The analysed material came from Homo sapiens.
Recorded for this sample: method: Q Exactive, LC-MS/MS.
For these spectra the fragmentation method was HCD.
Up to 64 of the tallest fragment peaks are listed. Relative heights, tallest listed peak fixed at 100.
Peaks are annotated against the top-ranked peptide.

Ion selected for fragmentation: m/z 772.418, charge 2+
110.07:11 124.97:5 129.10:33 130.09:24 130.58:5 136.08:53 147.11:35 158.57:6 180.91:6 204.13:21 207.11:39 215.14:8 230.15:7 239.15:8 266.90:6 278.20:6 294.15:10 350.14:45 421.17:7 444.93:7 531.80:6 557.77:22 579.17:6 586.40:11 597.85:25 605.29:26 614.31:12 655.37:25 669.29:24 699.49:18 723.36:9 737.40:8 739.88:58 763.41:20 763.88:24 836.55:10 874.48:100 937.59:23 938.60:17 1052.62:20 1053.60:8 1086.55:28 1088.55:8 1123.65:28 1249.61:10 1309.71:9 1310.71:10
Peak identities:
147.11: y1 +K
204.13: y2 +G
586.40: y5 +RIL
699.49: y6 +L
836.55: y7 +H
937.59: y8 +T
1052.62: y9 +D
1123.65: y10 +A
597.85: y11^2+ +A
1309.71: y12 +D
655.37: y12^2+
350.14: b3 +AYD
421.17: b4 +A
557.77: b10^2+
614.31: b11^2+ +I
129.10: y1-H2O
130.09: y1-NH3
207.11: a2
763.41: p-H2O^2+
110.07: immonium H
136.08: immonium Y
1310.71: y12 iso1
Likeliest peptide: AYDAADTHLRILGK
How sure: 99%
Bond coverage: 12 of 13 | Source protein: Guanidinoacetate N-methyltransferase (GAMT, Q14353) | Protein positions: 26-39 | Measured neutral mass: 1542.821 Da